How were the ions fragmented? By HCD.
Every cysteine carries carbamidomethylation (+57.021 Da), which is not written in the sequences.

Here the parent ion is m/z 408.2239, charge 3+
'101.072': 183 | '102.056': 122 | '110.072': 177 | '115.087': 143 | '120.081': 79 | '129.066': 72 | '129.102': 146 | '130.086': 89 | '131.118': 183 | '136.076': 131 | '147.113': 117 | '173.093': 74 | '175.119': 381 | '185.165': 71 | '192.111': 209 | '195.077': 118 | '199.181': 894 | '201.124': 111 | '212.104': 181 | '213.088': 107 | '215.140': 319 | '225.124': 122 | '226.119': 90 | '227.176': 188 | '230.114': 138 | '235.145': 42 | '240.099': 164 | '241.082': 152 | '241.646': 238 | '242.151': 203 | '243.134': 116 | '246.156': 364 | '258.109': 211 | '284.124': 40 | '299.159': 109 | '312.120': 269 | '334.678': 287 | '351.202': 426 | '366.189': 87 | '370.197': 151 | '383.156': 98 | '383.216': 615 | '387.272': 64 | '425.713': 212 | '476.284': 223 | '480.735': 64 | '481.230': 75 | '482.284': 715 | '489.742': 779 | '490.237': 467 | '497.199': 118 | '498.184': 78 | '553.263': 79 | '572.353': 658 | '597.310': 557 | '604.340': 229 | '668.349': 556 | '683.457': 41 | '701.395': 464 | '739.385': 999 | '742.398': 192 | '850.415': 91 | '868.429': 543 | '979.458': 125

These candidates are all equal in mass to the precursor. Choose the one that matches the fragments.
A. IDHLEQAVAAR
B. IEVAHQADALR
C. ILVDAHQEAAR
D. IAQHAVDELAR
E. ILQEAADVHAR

E, which is ILQEAADVHAR. Match counts for b and y ions: 2 for A, 2 for B, 3 for C, 2 for D and 14 for E.

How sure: 99%
Fragment ions:
739.385  y7
199.181  a2
489.742  y9-H2O++
482.284  y4
383.216  y3
597.310  y5
668.349  y6
868.429  y8
490.237  y9-NH3++
175.119  y1
246.156  y2
334.678  y6++
241.646  y4++
425.713  y8-H2O++
258.109  int. QE
192.111  y3++
242.151  int. LQ
227.176  b2
101.072  imm(Q)
110.072  imm(H)
240.099  int. QE-H2O
370.197  y7++
230.114  int. QE-CO
979.458  y9-NH3
102.056  imm(E)
299.159  y5++
850.415  y8-H2O
366.189  y3-NH3